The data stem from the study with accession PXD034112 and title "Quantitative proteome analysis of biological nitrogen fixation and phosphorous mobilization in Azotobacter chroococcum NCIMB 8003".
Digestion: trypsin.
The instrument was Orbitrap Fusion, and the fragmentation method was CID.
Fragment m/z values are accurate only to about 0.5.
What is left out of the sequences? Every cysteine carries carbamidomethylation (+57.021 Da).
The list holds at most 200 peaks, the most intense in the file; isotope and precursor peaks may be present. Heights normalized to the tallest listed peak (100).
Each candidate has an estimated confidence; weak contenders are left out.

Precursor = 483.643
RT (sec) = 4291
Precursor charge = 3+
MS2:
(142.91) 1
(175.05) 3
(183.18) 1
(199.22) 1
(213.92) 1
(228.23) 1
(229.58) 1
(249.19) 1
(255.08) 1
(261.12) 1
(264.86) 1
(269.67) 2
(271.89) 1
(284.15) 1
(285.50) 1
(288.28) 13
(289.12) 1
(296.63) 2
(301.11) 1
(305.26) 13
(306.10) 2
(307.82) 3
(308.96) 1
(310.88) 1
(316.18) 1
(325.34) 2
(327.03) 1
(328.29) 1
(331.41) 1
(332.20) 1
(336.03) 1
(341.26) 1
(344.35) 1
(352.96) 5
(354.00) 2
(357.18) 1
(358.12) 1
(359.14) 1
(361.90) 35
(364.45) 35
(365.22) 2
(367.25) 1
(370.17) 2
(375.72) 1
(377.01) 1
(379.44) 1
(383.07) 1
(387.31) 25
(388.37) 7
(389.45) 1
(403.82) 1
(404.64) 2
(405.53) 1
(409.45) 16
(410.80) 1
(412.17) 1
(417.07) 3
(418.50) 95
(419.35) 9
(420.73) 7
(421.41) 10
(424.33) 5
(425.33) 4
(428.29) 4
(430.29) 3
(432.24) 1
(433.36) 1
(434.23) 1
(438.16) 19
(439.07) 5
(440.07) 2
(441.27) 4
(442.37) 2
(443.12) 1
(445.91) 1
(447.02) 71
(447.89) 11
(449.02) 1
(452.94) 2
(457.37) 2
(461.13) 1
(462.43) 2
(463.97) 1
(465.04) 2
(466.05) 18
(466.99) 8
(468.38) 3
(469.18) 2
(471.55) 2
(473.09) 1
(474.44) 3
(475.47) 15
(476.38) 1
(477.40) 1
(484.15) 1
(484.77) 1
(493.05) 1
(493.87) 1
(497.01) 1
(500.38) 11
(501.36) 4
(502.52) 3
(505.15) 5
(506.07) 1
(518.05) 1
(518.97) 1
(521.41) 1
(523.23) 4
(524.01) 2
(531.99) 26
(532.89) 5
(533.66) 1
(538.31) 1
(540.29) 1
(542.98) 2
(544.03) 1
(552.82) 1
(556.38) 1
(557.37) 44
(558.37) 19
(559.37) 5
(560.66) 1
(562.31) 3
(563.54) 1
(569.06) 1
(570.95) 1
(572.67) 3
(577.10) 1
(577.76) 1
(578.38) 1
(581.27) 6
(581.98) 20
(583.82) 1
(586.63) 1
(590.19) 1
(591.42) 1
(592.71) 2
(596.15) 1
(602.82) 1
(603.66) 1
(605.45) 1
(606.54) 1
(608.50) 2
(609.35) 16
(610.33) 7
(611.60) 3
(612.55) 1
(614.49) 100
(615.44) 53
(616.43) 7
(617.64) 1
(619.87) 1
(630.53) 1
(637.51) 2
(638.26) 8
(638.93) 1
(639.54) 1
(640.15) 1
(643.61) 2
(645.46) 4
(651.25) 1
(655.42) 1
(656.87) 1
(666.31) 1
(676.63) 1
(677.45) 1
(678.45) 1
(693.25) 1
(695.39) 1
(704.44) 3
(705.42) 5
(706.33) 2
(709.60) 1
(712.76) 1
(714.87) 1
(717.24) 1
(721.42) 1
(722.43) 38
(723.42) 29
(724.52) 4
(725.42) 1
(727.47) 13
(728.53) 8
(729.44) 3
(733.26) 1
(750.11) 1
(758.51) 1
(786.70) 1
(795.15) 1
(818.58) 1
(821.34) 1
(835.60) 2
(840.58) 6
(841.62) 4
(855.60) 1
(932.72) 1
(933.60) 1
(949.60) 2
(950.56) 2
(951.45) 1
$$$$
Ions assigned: 175.05 is y1 +R; 288.28 is y2 +I; 387.31 is y3 +V; 500.38 is y4 +L; 557.37 is y5 +G; 614.49 is y6 +G; 727.47 is y7 +I; 364.45 is y7++; 840.58 is y8 +L; 420.73 is y8++; 611.60 is y12++; 441.27 is b4; 609.35 is b6 +PA; 305.26 is b6++; 722.43 is b7 +L; 361.90 is b7++; 418.50 is b8++ +I; 447.02 is b9++ +G; 949.60 is b10 +G; 475.47 is b10++; 531.99 is b11++ +L; 704.44 is b7-H2O; 705.42 is b7-NH3; 409.45 is b8-H2O++; 388.37 is y3 13C; 442.37 is b4 13C; 501.36 is y4 13C; 558.37 is y5 13C; 610.33 is b6 13C; 615.44 is y6 13C; 706.33 is b7-NH3 13C; 950.56 is b10 13C
Interpretation: QVVNPALIGGLVIR (0.99)
PTMs: none
Elemental formula: C66H117N19O17
Calculated monoisotopic mass: 1447.8875 Da
Intensity explained: 66%
Bond coverage: 10 of 13
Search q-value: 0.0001
Precursor neutral mass: 1447.907 Da
Order not fixed by the main ion series: Q1-V2, V3-N4, P5-A6